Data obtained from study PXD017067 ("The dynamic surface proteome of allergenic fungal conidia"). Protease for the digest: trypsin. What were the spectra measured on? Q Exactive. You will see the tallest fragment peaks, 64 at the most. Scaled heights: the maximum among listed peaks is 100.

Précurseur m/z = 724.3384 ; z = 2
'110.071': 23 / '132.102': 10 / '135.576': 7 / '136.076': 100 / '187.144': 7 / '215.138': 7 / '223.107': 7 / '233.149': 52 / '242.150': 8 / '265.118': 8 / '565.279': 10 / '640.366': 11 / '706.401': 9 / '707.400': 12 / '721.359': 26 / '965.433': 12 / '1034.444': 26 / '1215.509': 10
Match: ADLQHGVDESYTL (confidence 90%)
Modified residues: none; Error: -0.3 ppm; Explained intensity: 85%; Protein match: Beta-hexosaminidase (AFUA_8G05020, Q4WCB5); Measured neutral mass: 1446.662 Da
Assignments: {"110.071": "immonium H", "132.102": "y1", "136.076": "immonium Y", "215.138": "y2-H2O", "233.149": "y2", "242.150": "internal LQ", "265.118": "internal YT", "565.279": "b5", "721.359": "b7", "965.433": "b9", "1034.444": "b10-H2O", "1215.509": "b11"}